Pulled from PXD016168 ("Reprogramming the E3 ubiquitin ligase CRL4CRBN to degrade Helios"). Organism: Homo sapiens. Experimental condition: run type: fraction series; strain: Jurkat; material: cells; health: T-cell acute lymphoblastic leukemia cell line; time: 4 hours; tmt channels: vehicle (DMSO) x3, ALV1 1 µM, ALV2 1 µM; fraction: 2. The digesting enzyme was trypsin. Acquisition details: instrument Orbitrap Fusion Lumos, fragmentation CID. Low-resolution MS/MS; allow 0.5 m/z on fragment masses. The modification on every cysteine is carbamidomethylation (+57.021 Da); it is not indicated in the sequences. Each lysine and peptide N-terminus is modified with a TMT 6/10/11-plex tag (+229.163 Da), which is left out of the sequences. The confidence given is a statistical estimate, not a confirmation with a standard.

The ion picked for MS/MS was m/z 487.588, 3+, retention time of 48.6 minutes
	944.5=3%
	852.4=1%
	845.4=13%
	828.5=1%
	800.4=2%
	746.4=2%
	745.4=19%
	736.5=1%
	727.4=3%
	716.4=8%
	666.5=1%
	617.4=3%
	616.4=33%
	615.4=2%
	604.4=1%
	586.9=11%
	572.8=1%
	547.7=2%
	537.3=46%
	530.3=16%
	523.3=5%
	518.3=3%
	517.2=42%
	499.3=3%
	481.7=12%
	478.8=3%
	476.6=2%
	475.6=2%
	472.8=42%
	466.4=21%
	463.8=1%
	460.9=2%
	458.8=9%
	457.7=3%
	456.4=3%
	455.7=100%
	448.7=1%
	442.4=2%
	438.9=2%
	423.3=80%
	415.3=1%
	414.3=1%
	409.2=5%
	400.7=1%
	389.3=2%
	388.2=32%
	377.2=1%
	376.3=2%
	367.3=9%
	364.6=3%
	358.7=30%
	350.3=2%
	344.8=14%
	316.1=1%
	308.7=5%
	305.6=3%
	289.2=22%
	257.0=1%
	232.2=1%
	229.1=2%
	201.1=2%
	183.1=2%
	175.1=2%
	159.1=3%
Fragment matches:
289.2  y3
388.2  y4
517.2  y5
616.4  y6
308.7  y6++
745.4  y7
466.4  y8++
547.7  y9++
367.3  b1
530.3  b2
716.4  b3
358.7  b3++
845.4  b4
423.3  b4++
944.5  b5
472.8  b5++
537.3  b6++
586.9  b7++
615.4  b8++
499.3  y5-H2O
727.4  y7-H2O
481.7  precursor-H2O+++
159.1  W immonium
389.3  y4 isotope
518.3  y5 isotope
617.4  y6 isotope
746.4  y7 isotope
Candidate sequences: {"HYWEVEVGGR": 0.99}
Molecular formula: C64[13C]4H98N17[15N]O18
Explained intensity: 71%
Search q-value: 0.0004
Neutral mass: 1459.742 Da